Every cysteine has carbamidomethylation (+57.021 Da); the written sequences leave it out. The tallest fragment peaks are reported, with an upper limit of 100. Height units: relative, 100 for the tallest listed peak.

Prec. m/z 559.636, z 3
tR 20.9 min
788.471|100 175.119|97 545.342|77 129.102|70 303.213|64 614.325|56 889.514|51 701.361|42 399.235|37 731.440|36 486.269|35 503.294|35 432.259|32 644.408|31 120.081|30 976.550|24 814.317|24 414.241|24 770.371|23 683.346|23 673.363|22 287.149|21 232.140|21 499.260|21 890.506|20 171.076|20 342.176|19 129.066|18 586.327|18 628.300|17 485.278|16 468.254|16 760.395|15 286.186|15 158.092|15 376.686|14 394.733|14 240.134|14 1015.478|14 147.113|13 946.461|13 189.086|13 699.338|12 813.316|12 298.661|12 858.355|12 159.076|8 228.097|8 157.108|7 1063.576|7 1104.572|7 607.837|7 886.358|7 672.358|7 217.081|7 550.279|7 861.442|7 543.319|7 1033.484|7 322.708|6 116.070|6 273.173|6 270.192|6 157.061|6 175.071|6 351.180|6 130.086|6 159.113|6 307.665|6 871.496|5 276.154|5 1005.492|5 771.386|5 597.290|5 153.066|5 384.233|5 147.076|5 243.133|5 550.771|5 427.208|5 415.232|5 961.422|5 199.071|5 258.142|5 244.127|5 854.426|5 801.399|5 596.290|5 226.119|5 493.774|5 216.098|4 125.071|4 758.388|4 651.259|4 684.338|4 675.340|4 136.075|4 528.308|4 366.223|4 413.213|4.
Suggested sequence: RLESQSSTGSVLEKR
Confidence: 99%
Formula: C68H121N23O26
Matched intensity: 68%
Cleavages seen: 13 of 14
Protein match: Uncharacterized protein (DPMN_088340, A0A9D4QX75)
Species: Dreissena polymorpha
Order not fixed by the main ion series: R1-L2
Ion assignments: int(SS-CO) = 147.08; int(SS-H2O) = 157.06; y1-H2O = 157.11; y1-NH3 = 158.09; int(TG) = 159.08; int(ST-H2O) = 171.08; int(SS) = 175.07; y1 = 175.12; int(ST) = 189.09; int(ES-H2O) = 199.07; int(SQ) = 216.10; int(ES) = 217.08; int(GSV-H2O) = 226.12; int(EK-H2O) = 240.13; int(LE) = 243.13; int(GSV) = 244.13; int(EK) = 258.14; b2 = 270.19; y4^2 = 273.17; y2-NH3 = 286.19; b5-H2O^2 = 298.66; y2 = 303.21; b5^2 = 307.67; y5^2 = 322.71; b6-H2O^2 = 342.18; b6^2 = 351.18; y6^2 = 366.22; y7^2 = 394.73; b3 = 399.24; y3-H2O = 414.24; y3-NH3 = 415.23; y3 = 432.26; b4-H2O = 468.25; b4 = 486.27; y4-NH3 = 528.31; y4 = 545.34; a5 = 586.33; b5-NH3 = 597.29; b5 = 614.33; y5 = 644.41; a6 = 673.36; b6-H2O = 683.35; b6-NH3 = 684.34; b6 = 701.36; y6 = 731.44; b7-H2O = 770.37; y7 = 788.47; y8-H2O = 871.50; y8 = 889.51; b9 = 946.46; y9 = 976.55; a10 = 1005.49; b10-H2O = 1015.48; b10 = 1033.48; y10 = 1063.58

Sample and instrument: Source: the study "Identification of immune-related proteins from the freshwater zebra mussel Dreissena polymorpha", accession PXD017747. The sample was obtained from Dreissena polymorpha. Proteolysis: trypsin. Source instrument: Q Exactive HF.